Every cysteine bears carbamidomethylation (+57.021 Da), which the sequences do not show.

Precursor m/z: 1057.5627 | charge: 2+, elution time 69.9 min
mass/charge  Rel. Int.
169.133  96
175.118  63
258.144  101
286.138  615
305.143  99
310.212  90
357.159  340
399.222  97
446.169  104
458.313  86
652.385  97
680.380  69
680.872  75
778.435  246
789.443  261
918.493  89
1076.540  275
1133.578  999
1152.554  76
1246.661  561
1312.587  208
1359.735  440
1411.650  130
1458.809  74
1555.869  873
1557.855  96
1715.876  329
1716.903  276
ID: DGLICPVLIGSAEHGHGILR (99%)
Modifications: only the fixed ones | Calculated mass: 2113.1102 Da | Explained intensity: 79% | Cleavages seen: 12 of 19 | Source protein: Elongation factor G (SAMN04488557_0824, A0A1I7MZ64) | Location: 261-280 | Measured neutral mass: 2113.111 Da | Residues whose order the peaks leave open: D1-L3, G10-A12, G15-H16, G17-L19
Fragment annotation:
y1	175.118
y4	458.313
y6	652.385
y7	789.443
y8	918.493
y11	1133.578
y12	1246.661
y13	1359.735
y13^2+	680.380
y14	1458.809
y15	1555.869
y15^2+	778.435
y16	1715.876
b3	286.138
b4	399.222
a3	258.144
internal-PVL	310.212
internal-CPV	357.159

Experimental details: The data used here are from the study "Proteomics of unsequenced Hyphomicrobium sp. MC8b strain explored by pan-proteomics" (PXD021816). The specimen is from Hyphomicrobium sp. MC8b. Sample details: strain: MC8b; material: cells; medium: mineral minimal medium; time: exponential phase; genome: PRJEB40967. Cleaved with trypsin. MS/MS acquired on Q Exactive HF.